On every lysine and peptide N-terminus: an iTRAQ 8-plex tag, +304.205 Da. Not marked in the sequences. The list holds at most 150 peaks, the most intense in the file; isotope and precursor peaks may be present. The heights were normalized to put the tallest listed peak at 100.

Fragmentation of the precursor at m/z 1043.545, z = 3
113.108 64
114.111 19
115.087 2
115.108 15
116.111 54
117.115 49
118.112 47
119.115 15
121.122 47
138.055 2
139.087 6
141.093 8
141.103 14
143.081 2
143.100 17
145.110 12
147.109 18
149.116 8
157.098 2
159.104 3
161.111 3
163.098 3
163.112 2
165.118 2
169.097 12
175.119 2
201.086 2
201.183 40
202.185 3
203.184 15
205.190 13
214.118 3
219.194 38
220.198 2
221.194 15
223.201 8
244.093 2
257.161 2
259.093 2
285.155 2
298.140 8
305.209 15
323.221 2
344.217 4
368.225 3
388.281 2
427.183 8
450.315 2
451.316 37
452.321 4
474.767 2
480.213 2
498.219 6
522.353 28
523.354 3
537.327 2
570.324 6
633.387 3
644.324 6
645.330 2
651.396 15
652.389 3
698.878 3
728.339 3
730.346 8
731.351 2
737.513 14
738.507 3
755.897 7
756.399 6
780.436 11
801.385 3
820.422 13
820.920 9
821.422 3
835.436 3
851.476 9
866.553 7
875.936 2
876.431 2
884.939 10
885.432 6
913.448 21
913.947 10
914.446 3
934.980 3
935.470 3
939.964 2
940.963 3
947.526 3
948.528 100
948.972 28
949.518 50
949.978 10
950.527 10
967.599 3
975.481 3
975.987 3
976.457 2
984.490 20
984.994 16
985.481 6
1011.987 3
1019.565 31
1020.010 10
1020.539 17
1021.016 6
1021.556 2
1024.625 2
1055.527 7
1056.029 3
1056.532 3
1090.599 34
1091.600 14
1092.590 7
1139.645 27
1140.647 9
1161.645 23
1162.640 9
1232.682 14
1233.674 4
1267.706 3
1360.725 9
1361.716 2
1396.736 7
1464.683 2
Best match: KETGDGAENEEGAAAAAPAEEAK
Chance of being right: 99%
PTMs: only the fixed ones; Chemical formula: C110[13C]21H214N35[15N]3O49; Bonds covered: 21 of 22; Taxon: Acanthochromis polyacanthus; Order taken from the database: G6-A7
Assignments:
451.316 y1
522.353 y2
651.396 y3
780.436 y4
851.476 y5
948.528 y6
474.767 y6(2+)
1019.565 y7
1090.599 y8
1161.645 y9
1232.682 y10
1360.725 y12
737.513 b1
866.553 b2
967.599 b3
1024.625 b4
1139.645 b5
570.324 b5(2+)
1267.706 b7
1396.736 b8
698.878 b8(2+)
755.897 b9(2+)
820.422 b10(2+)
884.939 b11(2+)
913.448 b12(2+)
948.972 b13(2+)
984.490 b14(2+)
1020.010 b15(2+)
1055.527 b16(2+)
633.387 y3-18
875.936 b11-18(2+)
939.964 b13-18(2+)
975.481 b14-18(2+)
115.087 internal AA-28
141.103 internal AP-28
143.081 internal AA
169.097 internal AP
201.086 internal AE
214.118 internal AAA
244.093 internal EN
259.093 internal EE
285.155 internal AAAA
298.140 internal PAE
427.183 internal PAEE
498.219 internal PAEEA
113.108 reporter
114.111 reporter
115.108 reporter
116.111 reporter
117.115 reporter
118.112 reporter
119.115 reporter
121.122 reporter
452.321 y1 13C
523.354 y2 13C
756.399 b9(2+) 13C
820.920 b10(2+) 13C
821.422 b10(2+) 13C2
876.431 b11-18(2+) 13C
913.947 b12(2+) 13C
914.446 b12(2+) 13C2
975.987 b14-18(2+) 13C
984.994 b14(2+) 13C
1056.029 b16(2+) 13C
1056.532 b16(2+) 13C2
1091.600 y8 13C
1140.647 b5 13C
1162.640 y9 13C
1233.674 y10 13C

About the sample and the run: The sample analysed here came from Acanthochromis polyacanthus. Recorded for this sample: material: whole brain; time: juvenile, 5 weeks old; extract: protein, tryptic peptides, SCX fractionated; mixed channels: control and elevated CO2 (short-term, long-term, inter-generational) for sensitive and tolerant parental phenotypes. Digestion enzyme: trypsin. The mass spectrometer was Q Exactive HF.